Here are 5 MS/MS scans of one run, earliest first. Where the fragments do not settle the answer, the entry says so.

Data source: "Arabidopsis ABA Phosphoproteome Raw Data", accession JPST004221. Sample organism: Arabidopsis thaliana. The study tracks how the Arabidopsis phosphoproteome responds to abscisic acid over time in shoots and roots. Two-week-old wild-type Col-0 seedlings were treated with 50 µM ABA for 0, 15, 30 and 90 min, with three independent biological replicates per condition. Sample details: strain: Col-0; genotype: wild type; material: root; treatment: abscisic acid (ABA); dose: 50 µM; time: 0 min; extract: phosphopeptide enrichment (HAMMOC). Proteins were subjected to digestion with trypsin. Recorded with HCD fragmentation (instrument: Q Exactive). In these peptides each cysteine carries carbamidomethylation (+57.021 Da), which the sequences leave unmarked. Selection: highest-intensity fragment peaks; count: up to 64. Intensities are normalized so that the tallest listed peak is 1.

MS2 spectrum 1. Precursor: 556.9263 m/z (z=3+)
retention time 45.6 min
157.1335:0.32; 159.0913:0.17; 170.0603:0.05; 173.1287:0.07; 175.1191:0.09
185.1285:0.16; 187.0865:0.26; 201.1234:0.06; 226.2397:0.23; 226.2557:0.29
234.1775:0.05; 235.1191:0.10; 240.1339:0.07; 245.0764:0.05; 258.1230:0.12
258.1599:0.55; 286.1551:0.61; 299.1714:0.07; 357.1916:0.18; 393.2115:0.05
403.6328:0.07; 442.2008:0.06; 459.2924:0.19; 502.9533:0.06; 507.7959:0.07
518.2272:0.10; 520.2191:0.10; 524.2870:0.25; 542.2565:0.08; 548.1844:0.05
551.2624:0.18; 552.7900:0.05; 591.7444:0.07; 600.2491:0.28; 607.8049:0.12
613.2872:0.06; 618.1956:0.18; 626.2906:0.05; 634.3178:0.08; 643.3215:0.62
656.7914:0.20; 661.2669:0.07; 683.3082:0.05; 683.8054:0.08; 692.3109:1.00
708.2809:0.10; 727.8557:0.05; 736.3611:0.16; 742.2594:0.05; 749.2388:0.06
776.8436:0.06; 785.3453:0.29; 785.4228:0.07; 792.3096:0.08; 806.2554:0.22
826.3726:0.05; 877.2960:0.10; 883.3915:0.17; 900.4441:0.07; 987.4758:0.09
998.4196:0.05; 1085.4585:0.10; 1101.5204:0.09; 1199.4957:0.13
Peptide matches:
* VWAINSDGAES(ph)PSKK, 0.99
Annotation:
157.1335:0.32 (internal-AI-CO); 159.0913:0.17 (imm. W); 170.0603:0.05 (unknown); 173.1287:0.07 (unknown); 175.1191:0.09 (unknown)
185.1285:0.16 (internal-AI); 187.0865:0.26 (unknown); 201.1234:0.06 (unknown); 226.2397:0.23 (unknown); 226.2557:0.29 (unknown)
234.1775:0.05 (unknown); 235.1191:0.10 (unknown); 240.1339:0.07 (unknown); 245.0764:0.05 (unknown); 258.1230:0.12 (internal-WA)
258.1599:0.55 (a2); 286.1551:0.61 (b2); 299.1714:0.07 (internal-AIN); 357.1916:0.18 (b3); 393.2115:0.05 (y8-H3PO4++)
403.6328:0.07 (unknown); 442.2008:0.06 (y8++); 459.2924:0.19 (y4); 502.9533:0.06 (unknown); 507.7959:0.07 (unknown)
518.2272:0.10 (unknown); 520.2191:0.10 (unknown); 524.2870:0.25 (unknown); 542.2565:0.08 (unknown); 548.1844:0.05 (unknown)
551.2624:0.18 (y11-H3PO4++); 552.7900:0.05 (unknown); 591.7444:0.07 (unknown); 600.2491:0.28 (y11++); 607.8049:0.12 (y12-H3PO4++)
613.2872:0.06 (unknown); 618.1956:0.18 (unknown); 626.2906:0.05 (y5); 634.3178:0.08 (unknown); 643.3215:0.62 (y13-H3PO4++)
656.7914:0.20 (y12++); 661.2669:0.07 (unknown); 683.3082:0.05 (y13-H2O++); 683.8054:0.08 (y13-H2O++ isotope); 692.3109:1.00 (y13++)
708.2809:0.10 (unknown); 727.8557:0.05 (unknown); 736.3611:0.16 (y14-H3PO4++); 742.2594:0.05 (unknown); 749.2388:0.06 (unknown)
776.8436:0.06 (y14-NH3++); 785.3453:0.29 (y14++); 785.4228:0.07 (y8-H3PO4); 792.3096:0.08 (unknown); 806.2554:0.22 (unknown)
826.3726:0.05 (y7); 877.2960:0.10 (unknown); 883.3915:0.17 (y8); 900.4441:0.07 (y9-H3PO4); 987.4758:0.09 (y10-H3PO4)
998.4196:0.05 (y9); 1085.4585:0.10 (y10); 1101.5204:0.09 (y11-H3PO4); 1199.4957:0.13 (y11)

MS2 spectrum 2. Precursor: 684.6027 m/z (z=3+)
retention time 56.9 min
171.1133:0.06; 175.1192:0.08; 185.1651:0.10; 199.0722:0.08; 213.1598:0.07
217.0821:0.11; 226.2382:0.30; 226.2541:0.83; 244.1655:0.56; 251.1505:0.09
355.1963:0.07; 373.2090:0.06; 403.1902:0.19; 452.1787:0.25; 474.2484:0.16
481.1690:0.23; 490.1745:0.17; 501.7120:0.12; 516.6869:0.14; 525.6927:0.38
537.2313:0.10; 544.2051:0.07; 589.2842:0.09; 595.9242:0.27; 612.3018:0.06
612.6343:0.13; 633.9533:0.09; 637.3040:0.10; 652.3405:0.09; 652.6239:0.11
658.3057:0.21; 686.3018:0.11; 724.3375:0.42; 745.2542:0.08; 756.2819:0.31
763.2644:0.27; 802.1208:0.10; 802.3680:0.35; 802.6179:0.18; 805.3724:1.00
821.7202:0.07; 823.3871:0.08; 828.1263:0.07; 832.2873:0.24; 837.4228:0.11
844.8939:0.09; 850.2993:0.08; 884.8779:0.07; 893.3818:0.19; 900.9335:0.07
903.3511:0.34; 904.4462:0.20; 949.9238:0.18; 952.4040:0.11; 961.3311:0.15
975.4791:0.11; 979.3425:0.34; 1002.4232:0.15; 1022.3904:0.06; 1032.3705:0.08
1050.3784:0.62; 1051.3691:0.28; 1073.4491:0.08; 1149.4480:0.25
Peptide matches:
* IHS(ph)DTESEAVFS(ph)DTEPK, 0.90
* IHSDT(ph)ESEAVFS(ph)DTEPK, 0.10
The peaks do not settle the modification site.
Annotation for the leading candidate:
171.1133:0.06 (internal-AV); 175.1192:0.08 (unknown); 185.1651:0.10 (unknown); 199.0722:0.08 (internal-DT-H2O); 213.1598:0.07 (unknown)
217.0821:0.11 (internal-DT); 226.2382:0.30 (unknown); 226.2541:0.83 (unknown); 244.1655:0.56 (y2); 251.1505:0.09 (b2)
355.1963:0.07 (y3-H2O); 373.2090:0.06 (y3); 403.1902:0.19 (y7-H3PO4++); 452.1787:0.25 (y7++); 474.2484:0.16 (unknown)
481.1690:0.23 (b8-H2O++); 490.1745:0.17 (b8++); 501.7120:0.12 (y8++); 516.6869:0.14 (b9-H2O++); 525.6927:0.38 (b9++)
537.2313:0.10 (y9++); 544.2051:0.07 (unknown); 589.2842:0.09 (y5); 595.9242:0.27 (unknown); 612.3018:0.06 (unknown)
612.6343:0.13 (unknown); 633.9533:0.09 (unknown); 637.3040:0.10 (unknown); 652.3405:0.09 (unknown); 652.6239:0.11 (unknown)
658.3057:0.21 (y6-H3PO4); 686.3018:0.11 (unknown); 724.3375:0.42 (unknown); 745.2542:0.08 (b6-H2O); 756.2819:0.31 (y6)
763.2644:0.27 (b6); 802.1208:0.10 (unknown); 802.3680:0.35 (unknown); 802.6179:0.18 (unknown); 805.3724:1.00 (y7-H3PO4)
821.7202:0.07 (unknown); 823.3871:0.08 (unknown); 828.1263:0.07 (unknown); 832.2873:0.24 (b7-H2O); 837.4228:0.11 (unknown)
844.8939:0.09 (unknown); 850.2993:0.08 (b7); 884.8779:0.07 (unknown); 893.3818:0.19 (unknown); 900.9335:0.07 (unknown)
903.3511:0.34 (y7); 904.4462:0.20 (y8-H3PO4); 949.9238:0.18 (unknown); 952.4040:0.11 (b9-H3PO4); 961.3311:0.15 (b8-H2O)
975.4791:0.11 (y9-H3PO4); 979.3425:0.34 (b8); 1002.4232:0.15 (y8); 1022.3904:0.06 (a9); 1032.3705:0.08 (b9-H2O)
1050.3784:0.62 (b9); 1051.3691:0.28 (unknown); 1073.4491:0.08 (y9); 1149.4480:0.25 (b10)

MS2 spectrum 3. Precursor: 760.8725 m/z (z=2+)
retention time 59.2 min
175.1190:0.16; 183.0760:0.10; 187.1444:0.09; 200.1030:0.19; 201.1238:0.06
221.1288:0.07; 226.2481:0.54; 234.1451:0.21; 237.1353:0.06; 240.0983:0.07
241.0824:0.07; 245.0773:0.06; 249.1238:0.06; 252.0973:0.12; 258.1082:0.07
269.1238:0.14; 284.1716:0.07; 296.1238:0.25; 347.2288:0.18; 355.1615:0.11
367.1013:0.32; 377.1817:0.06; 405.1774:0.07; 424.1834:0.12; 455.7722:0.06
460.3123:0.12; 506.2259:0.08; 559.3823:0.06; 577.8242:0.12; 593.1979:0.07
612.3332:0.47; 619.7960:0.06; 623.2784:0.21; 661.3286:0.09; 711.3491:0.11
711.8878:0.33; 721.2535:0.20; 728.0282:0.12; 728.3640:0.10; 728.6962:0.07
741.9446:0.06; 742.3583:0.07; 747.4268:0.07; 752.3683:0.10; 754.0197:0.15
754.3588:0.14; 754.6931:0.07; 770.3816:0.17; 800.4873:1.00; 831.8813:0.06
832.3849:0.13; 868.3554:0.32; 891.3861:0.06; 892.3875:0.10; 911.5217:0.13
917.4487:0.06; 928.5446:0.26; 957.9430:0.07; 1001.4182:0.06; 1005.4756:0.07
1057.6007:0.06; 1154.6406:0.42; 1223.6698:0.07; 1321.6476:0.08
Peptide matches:
* AQS(ph)PEQPGSVILSK, 0.99
Annotation:
175.1190:0.16 (unknown); 183.0760:0.10 (b2-NH3); 187.1444:0.09 (unknown); 200.1030:0.19 (b2); 201.1238:0.06 (internal-LS)
221.1288:0.07 (unknown); 226.2481:0.54 (unknown); 234.1451:0.21 (y2); 237.1353:0.06 (unknown); 240.0983:0.07 (internal-EQ-H2O)
241.0824:0.07 (unknown); 245.0773:0.06 (unknown); 249.1238:0.06 (unknown); 252.0973:0.12 (unknown); 258.1082:0.07 (internal-EQ)
269.1238:0.14 (b3-H3PO4); 284.1716:0.07 (unknown); 296.1238:0.25 (unknown); 347.2288:0.18 (y3); 355.1615:0.11 (internal-PEQ)
367.1013:0.32 (b3); 377.1817:0.06 (unknown); 405.1774:0.07 (unknown); 424.1834:0.12 (unknown); 455.7722:0.06 (y9-H2O++)
460.3123:0.12 (y4); 506.2259:0.08 (unknown); 559.3823:0.06 (y5); 577.8242:0.12 (y11++); 593.1979:0.07 (b5)
612.3332:0.47 (y12-H3PO4++); 619.7960:0.06 (unknown); 623.2784:0.21 (b6-H3PO4); 661.3286:0.09 (y12++); 711.3491:0.11 (unknown)
711.8878:0.33 (parent-H3PO4++); 721.2535:0.20 (b6); 728.0282:0.12 (unknown); 728.3640:0.10 (unknown); 728.6962:0.07 (unknown)
741.9446:0.06 (unknown); 742.3583:0.07 (unknown); 747.4268:0.07 (unknown); 752.3683:0.10 (unknown); 754.0197:0.15 (unknown)
754.3588:0.14 (unknown); 754.6931:0.07 (unknown); 770.3816:0.17 (unknown); 800.4873:1.00 (y8); 831.8813:0.06 (unknown)
832.3849:0.13 (unknown); 868.3554:0.32 (unknown); 891.3861:0.06 (unknown); 892.3875:0.10 (unknown); 911.5217:0.13 (y9-NH3)
917.4487:0.06 (unknown); 928.5446:0.26 (y9); 957.9430:0.07 (unknown); 1001.4182:0.06 (unknown); 1005.4756:0.07 (unknown)
1057.6007:0.06 (unknown); 1154.6406:0.42 (y11); 1223.6698:0.07 (y12-H3PO4); 1321.6476:0.08 (y12)

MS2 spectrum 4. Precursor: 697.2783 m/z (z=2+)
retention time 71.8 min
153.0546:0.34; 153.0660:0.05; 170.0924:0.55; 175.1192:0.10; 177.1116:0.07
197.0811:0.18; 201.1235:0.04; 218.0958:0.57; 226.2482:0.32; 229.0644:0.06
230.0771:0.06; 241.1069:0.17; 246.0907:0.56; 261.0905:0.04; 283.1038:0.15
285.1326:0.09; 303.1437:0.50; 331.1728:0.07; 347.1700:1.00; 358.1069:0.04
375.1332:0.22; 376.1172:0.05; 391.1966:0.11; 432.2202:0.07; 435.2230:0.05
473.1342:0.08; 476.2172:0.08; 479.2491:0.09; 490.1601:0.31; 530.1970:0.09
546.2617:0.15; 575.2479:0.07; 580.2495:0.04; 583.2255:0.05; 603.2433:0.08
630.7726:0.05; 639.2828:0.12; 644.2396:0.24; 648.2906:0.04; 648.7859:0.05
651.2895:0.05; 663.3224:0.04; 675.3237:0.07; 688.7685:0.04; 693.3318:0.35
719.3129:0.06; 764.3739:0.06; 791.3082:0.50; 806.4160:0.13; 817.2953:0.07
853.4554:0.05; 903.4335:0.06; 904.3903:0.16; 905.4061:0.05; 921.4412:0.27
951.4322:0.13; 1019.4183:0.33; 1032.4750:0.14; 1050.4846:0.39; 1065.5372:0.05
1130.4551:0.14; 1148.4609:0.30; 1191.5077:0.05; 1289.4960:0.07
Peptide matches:
* NMEDIFNTSS(ph)R, 0.65
* NMEDIFNTS(ph)SR, 0.30
The peaks do not settle the modification site.
Annotation for the leading candidate:
153.0546:0.34 (unknown); 153.0660:0.05 (unknown); 170.0924:0.55 (unknown); 175.1192:0.10 (y1); 177.1116:0.07 (unknown)
197.0811:0.18 (unknown); 201.1235:0.04 (unknown); 218.0958:0.57 (a2); 226.2482:0.32 (unknown); 229.0644:0.06 (b2-NH3)
230.0771:0.06 (unknown); 241.1069:0.17 (unknown); 246.0907:0.56 (b2); 261.0905:0.04 (internal-ME); 283.1038:0.15 (unknown)
285.1326:0.09 (unknown); 303.1437:0.50 (unknown); 331.1728:0.07 (y3-H3PO4); 347.1700:1.00 (y6-H3PO4++); 358.1069:0.04 (b3-NH3)
375.1332:0.22 (b3); 376.1172:0.05 (internal-MED); 391.1966:0.11 (unknown); 432.2202:0.07 (y4-H3PO4); 435.2230:0.05 (unknown)
473.1342:0.08 (b4-NH3); 476.2172:0.08 (unknown); 479.2491:0.09 (unknown); 490.1601:0.31 (b4); 530.1970:0.09 (y4)
546.2617:0.15 (y5-H3PO4); 575.2479:0.07 (a5); 580.2495:0.04 (unknown); 583.2255:0.05 (unknown); 603.2433:0.08 (b5)
630.7726:0.05 (unknown); 639.2828:0.12 (unknown); 644.2396:0.24 (y5); 648.2906:0.04 (parent-H3PO4++); 648.7859:0.05 (unknown)
651.2895:0.05 (unknown); 663.3224:0.04 (unknown); 675.3237:0.07 (unknown); 688.7685:0.04 (parent-NH3++); 693.3318:0.35 (y6-H3PO4)
719.3129:0.06 (unknown); 764.3739:0.06 (unknown); 791.3082:0.50 (y6); 806.4160:0.13 (y7-H3PO4); 817.2953:0.07 (unknown)
853.4554:0.05 (unknown); 903.4335:0.06 (unknown); 904.3903:0.16 (y7); 905.4061:0.05 (unknown); 921.4412:0.27 (y8-H3PO4)
951.4322:0.13 (unknown); 1019.4183:0.33 (y8); 1032.4750:0.14 (unknown); 1050.4846:0.39 (y9-H3PO4); 1065.5372:0.05 (unknown)
1130.4551:0.14 (y9-H2O); 1148.4609:0.30 (y9); 1191.5077:0.05 (unknown); 1289.4960:0.07 (unknown)

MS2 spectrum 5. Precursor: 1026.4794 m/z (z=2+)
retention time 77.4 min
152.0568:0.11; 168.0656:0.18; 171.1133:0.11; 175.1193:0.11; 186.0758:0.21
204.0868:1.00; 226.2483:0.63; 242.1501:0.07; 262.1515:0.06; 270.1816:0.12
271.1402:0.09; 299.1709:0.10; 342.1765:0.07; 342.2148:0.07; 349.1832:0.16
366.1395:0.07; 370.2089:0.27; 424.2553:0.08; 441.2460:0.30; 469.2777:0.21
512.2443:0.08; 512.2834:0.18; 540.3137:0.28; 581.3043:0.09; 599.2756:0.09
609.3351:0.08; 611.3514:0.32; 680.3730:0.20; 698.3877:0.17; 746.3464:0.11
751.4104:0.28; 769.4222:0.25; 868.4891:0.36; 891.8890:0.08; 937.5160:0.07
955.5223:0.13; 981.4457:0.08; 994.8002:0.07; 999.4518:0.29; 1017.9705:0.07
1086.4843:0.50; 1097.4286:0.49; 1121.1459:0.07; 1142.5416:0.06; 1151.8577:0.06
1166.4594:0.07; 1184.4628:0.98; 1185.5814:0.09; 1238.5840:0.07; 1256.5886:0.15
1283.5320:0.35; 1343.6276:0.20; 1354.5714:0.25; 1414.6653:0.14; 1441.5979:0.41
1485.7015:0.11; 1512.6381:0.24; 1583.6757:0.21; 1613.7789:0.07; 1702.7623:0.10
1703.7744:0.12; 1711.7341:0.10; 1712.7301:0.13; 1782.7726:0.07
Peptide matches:
* VAVAGAAASAVSPSS(ph)FSYSSR, 0.65
* VAVAGAAASAVSPS(ph)SFSYSSR, 0.35
The peaks do not settle the modification site.
Annotation for the leading candidate:
152.0568:0.11 (unknown); 168.0656:0.18 (unknown); 171.1133:0.11 (b2); 175.1193:0.11 (y1); 186.0758:0.21 (unknown)
204.0868:1.00 (unknown); 226.2483:0.63 (unknown); 242.1501:0.07 (internal-AVA); 262.1515:0.06 (y2); 270.1816:0.12 (b3)
271.1402:0.09 (internal-AGAA); 299.1709:0.10 (internal-AVAG); 342.1765:0.07 (unknown); 342.2148:0.07 (unknown); 349.1832:0.16 (y3)
366.1395:0.07 (unknown); 370.2089:0.27 (unknown); 424.2553:0.08 (unknown); 441.2460:0.30 (unknown); 469.2777:0.21 (b6)
512.2443:0.08 (y4); 512.2834:0.18 (unknown); 540.3137:0.28 (b7); 581.3043:0.09 (unknown); 599.2756:0.09 (y5)
609.3351:0.08 (unknown); 611.3514:0.32 (b8); 680.3730:0.20 (b9-H2O); 698.3877:0.17 (b9); 746.3464:0.11 (y6)
751.4104:0.28 (b10-H2O); 769.4222:0.25 (b10); 868.4891:0.36 (b11); 891.8890:0.08 (y18++); 937.5160:0.07 (b12-H2O)
955.5223:0.13 (b12); 981.4457:0.08 (unknown); 994.8002:0.07 (unknown); 999.4518:0.29 (y9-H3PO4); 1017.9705:0.07 (parent-NH3++)
1086.4843:0.50 (y10-H3PO4); 1097.4286:0.49 (y9); 1121.1459:0.07 (unknown); 1142.5416:0.06 (unknown); 1151.8577:0.06 (unknown)
1166.4594:0.07 (y10-H2O); 1184.4628:0.98 (y10); 1185.5814:0.09 (unknown); 1238.5840:0.07 (unknown); 1256.5886:0.15 (y12-H3PO4)
1283.5320:0.35 (y11); 1343.6276:0.20 (y13-H3PO4); 1354.5714:0.25 (y12); 1414.6653:0.14 (y14-H3PO4); 1441.5979:0.41 (y13)
1485.7015:0.11 (y15-H3PO4); 1512.6381:0.24 (y14); 1583.6757:0.21 (y15); 1613.7789:0.07 (unknown); 1702.7623:0.10 (unknown)
1703.7744:0.12 (b18); 1711.7341:0.10 (y17); 1712.7301:0.13 (y17 isotope); 1782.7726:0.07 (y18)